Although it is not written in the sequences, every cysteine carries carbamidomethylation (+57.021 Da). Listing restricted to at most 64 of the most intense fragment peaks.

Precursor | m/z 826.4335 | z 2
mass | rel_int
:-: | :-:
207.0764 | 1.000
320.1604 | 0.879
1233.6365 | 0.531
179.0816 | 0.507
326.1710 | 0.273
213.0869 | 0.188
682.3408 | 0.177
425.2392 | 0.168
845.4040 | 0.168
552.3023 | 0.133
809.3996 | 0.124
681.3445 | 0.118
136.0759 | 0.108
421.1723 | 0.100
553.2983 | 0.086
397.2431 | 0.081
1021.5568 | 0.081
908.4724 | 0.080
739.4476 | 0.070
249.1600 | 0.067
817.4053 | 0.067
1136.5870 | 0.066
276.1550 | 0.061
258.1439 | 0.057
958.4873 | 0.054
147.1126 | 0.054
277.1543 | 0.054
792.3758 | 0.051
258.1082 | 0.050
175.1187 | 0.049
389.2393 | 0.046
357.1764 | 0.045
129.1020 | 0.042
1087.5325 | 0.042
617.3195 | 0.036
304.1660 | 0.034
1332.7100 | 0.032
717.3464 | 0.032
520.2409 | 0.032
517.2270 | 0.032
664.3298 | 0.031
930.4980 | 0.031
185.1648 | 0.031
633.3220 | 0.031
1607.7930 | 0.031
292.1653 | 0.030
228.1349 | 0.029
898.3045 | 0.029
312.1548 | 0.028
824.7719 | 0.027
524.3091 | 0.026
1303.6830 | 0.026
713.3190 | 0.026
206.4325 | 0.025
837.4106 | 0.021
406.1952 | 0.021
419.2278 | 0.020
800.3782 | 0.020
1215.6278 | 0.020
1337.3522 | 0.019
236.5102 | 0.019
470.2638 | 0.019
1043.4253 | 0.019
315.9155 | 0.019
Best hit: [Carbamyl]-YLVPDLVQEYIEK
Estimated confidence: 99%
Mass error: +1.2 ppm
Protein match: Nicotinamide/nicotinic acid mononucleotide adenylyltransferase 1 (NMNAT1, Q9HAN9)
Residues: 238-250
Taxon: Homo sapiens
Fragment matches: 129.1020 (y1-H2O), 136.0759 (Y immonium), 147.1126 (y1), 179.0816 (a1), 207.0764 (b1), 213.0869 (internal PD), 228.1349 (internal VQ), 249.1600 (internal YI-CO), 258.1082 (internal QE), 258.1439 (y2-H2O), 276.1550 (y2), 277.1543 (internal YI), 292.1653 (a2), 312.1548 (internal VPD), 320.1604 (b2), 326.1710 (internal PDL), 357.1764 (internal VQE), 389.2393 (y3), 406.1952 (internal EYI), 419.2278 (b3), 421.1723 (internal QEY), 425.2392 (internal LVPD), 470.2638 (internal LVQE), 520.2409 (internal VQEY), 552.3023 (y4), 553.2983 (internal PDLVQ), 617.3195 (y10^2), 681.3445 (y5), 682.3408 (internal PDLVQE), 792.3758 (y6-NH3), 809.3996 (y6), 908.4724 (y7), 1021.5568 (y8), 1136.5870 (y9), 1215.6278 (y10-H2O), 1233.6365 (y10), 1332.7100 (y11)

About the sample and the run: Sample source (organism): Homo sapiens. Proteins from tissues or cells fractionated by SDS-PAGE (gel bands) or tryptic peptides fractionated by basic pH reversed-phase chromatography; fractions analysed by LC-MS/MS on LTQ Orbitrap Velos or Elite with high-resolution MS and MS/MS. Sample details: clinical group: histologically normal; time: adult; material: CD4+ T cells; extract: basic reversed-phase peptide fractionation; method: basic reversed-phase fractionation, LTQ Orbitrap Elite; fraction: 22. Cleavage enzyme: trypsin. Note that fragmentation was by HCD.